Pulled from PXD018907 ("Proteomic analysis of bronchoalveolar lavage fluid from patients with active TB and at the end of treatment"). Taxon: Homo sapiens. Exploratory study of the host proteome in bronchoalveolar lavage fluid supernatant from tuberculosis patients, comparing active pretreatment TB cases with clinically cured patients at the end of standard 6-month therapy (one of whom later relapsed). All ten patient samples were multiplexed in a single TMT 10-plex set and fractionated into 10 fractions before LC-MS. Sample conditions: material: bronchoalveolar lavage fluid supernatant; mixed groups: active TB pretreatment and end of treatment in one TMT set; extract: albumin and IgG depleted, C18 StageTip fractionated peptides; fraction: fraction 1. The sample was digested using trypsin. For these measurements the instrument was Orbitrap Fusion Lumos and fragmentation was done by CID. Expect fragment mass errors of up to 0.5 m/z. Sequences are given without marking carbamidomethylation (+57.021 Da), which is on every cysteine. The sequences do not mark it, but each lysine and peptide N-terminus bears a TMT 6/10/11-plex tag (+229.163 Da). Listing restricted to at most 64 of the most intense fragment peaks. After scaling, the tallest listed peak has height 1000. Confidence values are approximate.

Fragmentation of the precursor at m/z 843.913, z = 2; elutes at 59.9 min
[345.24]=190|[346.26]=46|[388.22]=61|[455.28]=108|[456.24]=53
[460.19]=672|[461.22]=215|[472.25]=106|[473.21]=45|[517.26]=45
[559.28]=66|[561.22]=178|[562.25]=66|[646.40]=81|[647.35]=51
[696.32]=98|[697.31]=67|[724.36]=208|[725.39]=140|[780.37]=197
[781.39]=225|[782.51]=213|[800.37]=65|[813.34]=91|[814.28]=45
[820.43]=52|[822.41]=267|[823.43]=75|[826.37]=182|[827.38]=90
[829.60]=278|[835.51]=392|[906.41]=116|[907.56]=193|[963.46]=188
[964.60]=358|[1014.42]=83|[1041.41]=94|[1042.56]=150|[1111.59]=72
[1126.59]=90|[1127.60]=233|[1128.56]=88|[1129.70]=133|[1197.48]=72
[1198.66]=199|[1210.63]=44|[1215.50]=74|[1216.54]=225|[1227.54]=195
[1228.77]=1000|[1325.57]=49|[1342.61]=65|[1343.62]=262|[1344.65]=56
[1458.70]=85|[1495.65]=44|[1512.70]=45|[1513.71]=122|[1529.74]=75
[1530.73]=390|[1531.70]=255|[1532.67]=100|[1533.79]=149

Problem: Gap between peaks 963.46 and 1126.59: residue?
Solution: The gap comes to 163.13. The residue that fits is tyrosine (Y), residue mass 163.06.

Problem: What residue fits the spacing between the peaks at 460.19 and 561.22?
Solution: A difference of 101.03 is observed; it matches threonine (T), residue mass 101.05.

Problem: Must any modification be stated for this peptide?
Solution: None.

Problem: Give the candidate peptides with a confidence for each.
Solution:
1. DDTYGPYSSPSLR	confident

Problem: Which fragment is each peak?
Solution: 345.24 = b1+ | 455.28 = y4-NH3+ | 460.19 = b2+ | 461.22 = b2+ M+1 | 472.25 = y4+ | 473.21 = y4+ M+1 | 559.28 = y5+ | 561.22 = b3+ | 562.25 = b3+ M+1 | 646.40 = y6+ | 696.32 = a4+ | 724.36 = b4+ | 781.39 = b5+ | 906.41 = y8+ | 963.46 = y9+ | 1041.41 = b7+ | 1126.59 = y10+ | 1197.48 = b9-H2O+ | 1210.63 = y11-NH3+ | 1215.50 = b9+ | 1227.54 = y11+ | 1325.57 = y12-NH3+ | 1342.61 = y12+ | 1495.65 = b12-NH3+ | 1512.70 = b12+